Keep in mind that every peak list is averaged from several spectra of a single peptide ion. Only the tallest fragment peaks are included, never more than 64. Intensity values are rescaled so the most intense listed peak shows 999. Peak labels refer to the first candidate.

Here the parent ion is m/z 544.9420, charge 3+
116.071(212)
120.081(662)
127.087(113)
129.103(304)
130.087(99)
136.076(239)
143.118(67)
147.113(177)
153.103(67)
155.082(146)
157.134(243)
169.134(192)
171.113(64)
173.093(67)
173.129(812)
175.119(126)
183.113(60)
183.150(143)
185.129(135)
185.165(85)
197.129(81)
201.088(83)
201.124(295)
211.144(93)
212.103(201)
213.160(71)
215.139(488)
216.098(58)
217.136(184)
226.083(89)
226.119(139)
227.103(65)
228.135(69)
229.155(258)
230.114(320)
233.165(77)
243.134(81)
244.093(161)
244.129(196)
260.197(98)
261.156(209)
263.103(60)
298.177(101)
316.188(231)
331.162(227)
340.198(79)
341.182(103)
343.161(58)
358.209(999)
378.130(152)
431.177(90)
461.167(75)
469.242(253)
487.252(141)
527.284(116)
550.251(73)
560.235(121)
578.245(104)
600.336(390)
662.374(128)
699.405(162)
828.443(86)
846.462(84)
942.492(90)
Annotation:
| m/z | ion |
|---|---|
| 358.209 | y(3) |
| 173.129 | a(2) |
| 120.081 | imm F |
| 215.139 | int. IE-CO |
| 600.336 | y(5) |
| 129.103 | y(1)-H2O |
| 201.124 | b(2) |
| 469.242 | y(4)-H2O |
| 261.156 | y(2) |
| 212.103 | int. PN |
| 244.129 | y(4)^2 |
| 147.113 | y(1) |
| 699.405 | y(6) |
| 244.093 | int. NE |
| 378.130 | int. DDF |
| 487.252 | y(4) |
| 560.235 | b(5)-H2O |
| 578.245 | b(5) |
| 341.182 | y(3)-NH3 |
| 130.087 | y(1)-NH3 |
| 431.177 | b(4) |
| 942.492 | y(8) |
| 226.083 | int. NE-H2O |
| 828.443 | y(7) |
| 185.165 | int. VI-CO |
| 243.134 | int. IE |
| 340.198 | y(3)-H2O |
| 550.251 | a(5) |
| 213.160 | int. VI |
| 228.135 | int. IN |
| 227.103 | int. EP |
| 183.113 | b(2)-H2O |
| 263.103 | int. DF |
| 343.161 | int. NEV |
| 216.098 | int. NE-CO |
Best hit: TVDDFINEVIEPNK
Confidence in the match: secure
Modified residues: none
Molecular formula: C72H113N17O26
Protein: Uncharacterized protein YggL (yggL, P38521)
Protein's organism: Escherichia coli

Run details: Species: Escherichia coli. Fragmentation was done with HCD.